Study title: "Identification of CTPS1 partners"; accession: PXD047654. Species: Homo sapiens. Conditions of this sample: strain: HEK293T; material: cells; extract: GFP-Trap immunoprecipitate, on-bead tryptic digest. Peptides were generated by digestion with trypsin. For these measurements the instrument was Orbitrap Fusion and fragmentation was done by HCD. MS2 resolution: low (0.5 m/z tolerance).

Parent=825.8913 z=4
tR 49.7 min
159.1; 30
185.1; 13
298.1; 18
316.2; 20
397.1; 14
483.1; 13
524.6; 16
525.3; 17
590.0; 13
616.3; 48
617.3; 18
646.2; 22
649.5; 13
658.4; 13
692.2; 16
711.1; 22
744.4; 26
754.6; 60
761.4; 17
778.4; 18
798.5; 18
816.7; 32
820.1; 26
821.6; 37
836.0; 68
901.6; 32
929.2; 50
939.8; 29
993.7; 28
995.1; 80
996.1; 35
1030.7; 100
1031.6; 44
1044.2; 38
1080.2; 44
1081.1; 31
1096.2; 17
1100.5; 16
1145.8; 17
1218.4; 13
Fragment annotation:
y5 616.3
y6 +K 744.4
y12(2+) 711.1
y13(2+) +S 754.6
y14(2+) +Y 836.0
y15(2+) +W 929.2
y16(2+) +E 993.7
y17(2+) +T 1044.2
y18(2+) +L 1100.5
b11(2+) 658.4
b18-H2O(2+) 1096.2
parent-H2O(4+) 821.6
immonium W 159.1
y5 iso1 617.3
Putative peptide: QQEEKQQTTLTEWYSAQENSFKPESQR
Confidence: 90%
Modified residues: none
Matched intensity: 40%
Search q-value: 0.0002
Protein's organism: Homo sapiens
Observed mass: 3299.536 Da